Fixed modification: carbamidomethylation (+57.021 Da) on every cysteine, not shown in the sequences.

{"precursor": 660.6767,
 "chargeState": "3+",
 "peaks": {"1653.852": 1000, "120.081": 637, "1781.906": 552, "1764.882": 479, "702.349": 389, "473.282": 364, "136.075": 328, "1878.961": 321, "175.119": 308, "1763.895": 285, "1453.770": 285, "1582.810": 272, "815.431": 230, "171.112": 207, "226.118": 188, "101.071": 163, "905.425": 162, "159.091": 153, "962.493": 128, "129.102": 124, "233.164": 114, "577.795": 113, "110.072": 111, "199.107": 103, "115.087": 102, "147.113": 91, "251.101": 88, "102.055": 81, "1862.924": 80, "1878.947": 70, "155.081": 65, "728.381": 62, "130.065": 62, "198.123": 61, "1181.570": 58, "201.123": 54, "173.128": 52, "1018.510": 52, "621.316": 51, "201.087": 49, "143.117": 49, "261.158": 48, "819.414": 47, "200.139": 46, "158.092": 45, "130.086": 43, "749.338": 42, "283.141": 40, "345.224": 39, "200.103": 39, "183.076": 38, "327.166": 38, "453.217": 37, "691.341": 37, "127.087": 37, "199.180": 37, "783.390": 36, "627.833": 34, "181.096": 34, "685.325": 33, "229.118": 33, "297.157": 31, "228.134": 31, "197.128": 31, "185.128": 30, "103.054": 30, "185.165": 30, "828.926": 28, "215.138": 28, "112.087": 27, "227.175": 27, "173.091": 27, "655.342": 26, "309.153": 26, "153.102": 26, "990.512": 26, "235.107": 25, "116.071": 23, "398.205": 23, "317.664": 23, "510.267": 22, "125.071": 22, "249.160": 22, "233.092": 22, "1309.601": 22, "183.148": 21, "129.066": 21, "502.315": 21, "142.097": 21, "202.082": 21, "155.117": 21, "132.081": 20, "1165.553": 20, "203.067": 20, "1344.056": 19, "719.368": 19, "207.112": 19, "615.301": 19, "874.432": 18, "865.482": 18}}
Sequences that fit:
1. TPQAESLVGLFLNDQAVR with a sodium ion in place of a proton (+21.982 Da); the site is not settled | 0.90
Observed mass: 1979.008 Da
Assignments:
- 175.119: y_1+
- 345.224: y_3+
- 473.282: y_4+
- 702.349: y_6+
- 815.431: y_7+
- 962.493: y_8+
- 1582.810: y_14+
- 1653.852: y_15+
- 1781.906: y_16+
- 1878.961: y_17+
- 199.107: b_2+
- 327.166: b_3+
- 398.205: b_4+
- 749.338: b_7+
- 905.425: b_9+
- 1018.510: b_10+
- 158.092: y_1-NH3+
- 685.325: y_6-NH3+
- 783.390: y_14-NH3++
- 1763.895: y_16-H2O+
- 1764.882: y_16-NH3+
- 181.096: b_2-H2O+
- 309.153: b_3-H2O+
- 171.112: a_2+
- 990.512: precursor++
- 173.128: int SL-CO
- 198.123: int PQ-CO
- 200.103: int QA
- 200.139: int LN-CO
- 201.123: int SL
- 226.118: int PQ
- 228.134: int LN
- 233.164: int LF-CO
- 261.158: int LF
- 297.157: int PQA
- 101.071: Q immonium
- 112.087: R-NH3 immonium
- 120.081: F immonium

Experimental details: Digestion: trypsin. The mass spectrometer used for acquisition was Q Exactive. The peak lists were processed by MaxQuant, which moves fragments of known charge to their 1+ m/z.